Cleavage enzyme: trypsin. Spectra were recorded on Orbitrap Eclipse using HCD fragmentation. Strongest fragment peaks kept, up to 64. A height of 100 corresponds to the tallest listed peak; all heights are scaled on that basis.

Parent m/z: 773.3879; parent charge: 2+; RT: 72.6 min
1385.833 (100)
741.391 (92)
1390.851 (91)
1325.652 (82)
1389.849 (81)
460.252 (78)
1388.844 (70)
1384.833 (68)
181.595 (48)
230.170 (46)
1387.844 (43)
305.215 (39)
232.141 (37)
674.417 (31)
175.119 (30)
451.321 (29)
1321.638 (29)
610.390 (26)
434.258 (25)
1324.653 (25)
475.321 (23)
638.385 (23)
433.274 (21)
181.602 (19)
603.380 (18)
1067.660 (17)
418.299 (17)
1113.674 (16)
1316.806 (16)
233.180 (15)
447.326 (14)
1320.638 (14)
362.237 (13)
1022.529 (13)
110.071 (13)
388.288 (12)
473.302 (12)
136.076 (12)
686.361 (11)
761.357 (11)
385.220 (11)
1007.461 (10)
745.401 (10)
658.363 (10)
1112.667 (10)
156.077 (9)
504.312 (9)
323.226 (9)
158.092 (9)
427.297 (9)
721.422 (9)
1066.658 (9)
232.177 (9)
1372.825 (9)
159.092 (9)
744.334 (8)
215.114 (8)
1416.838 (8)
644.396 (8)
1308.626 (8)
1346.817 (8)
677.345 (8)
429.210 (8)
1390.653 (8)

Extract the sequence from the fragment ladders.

Precursor neutral mass is 1544.761 Da (m/z 773.3879, charge state 2+).

Here is the y series, read from the C-terminus and starting from water plus a proton (19.018):
y1 175.119: +156.101 = R
y2 232.141: +57.022 = G
y4 460.252: +228.111 = a gap, perhaps D + L/I, or E + V, or M + P
y6 761.357: +301.105 = a gap, perhaps D + W
What is left from the last y ion to MH+: 784.41 = an unread stretch

For the b series, read from the N-terminus and start from a proton (1.007):
b1 362.237: +361.230 = G with the terminal +304.21
b2 475.321: +113.084 = L/I
b3 638.385: +163.064 = Y

Across the two ladders, b 638.385 to the complement of y 761.357: 147.03 = M(+15.99)

Partial sequence: [TMTpro]-GLYM[Oxidation]{301.105}{228.111}GR. I and L are not distinguished.

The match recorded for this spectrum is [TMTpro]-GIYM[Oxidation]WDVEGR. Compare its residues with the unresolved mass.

WD accounts for the 301.105 gap (calc. 301.106).
VE accounts for the 228.111 gap (calc. 228.111).
Peptide mass: 1544.762 Da (calculated).

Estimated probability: 99%
Ion assignments: 136.076: Imm-Y; 158.092: y(1)-17; 159.092: Imm-W; 175.119: y(1); 215.114: y(2)-17; 232.141: y(2); 305.215: cleaved tag; 362.237: b(1); 447.326: a(2); 460.252: y(4); 475.321: b(2); 610.390: a(3); 638.385: b(3); 721.422: b(4)-64; 741.391: prec-64^2; 744.334: y(6)-17; 761.357: y(6); 1007.461: y(8)-64; 1022.529: b(6)-64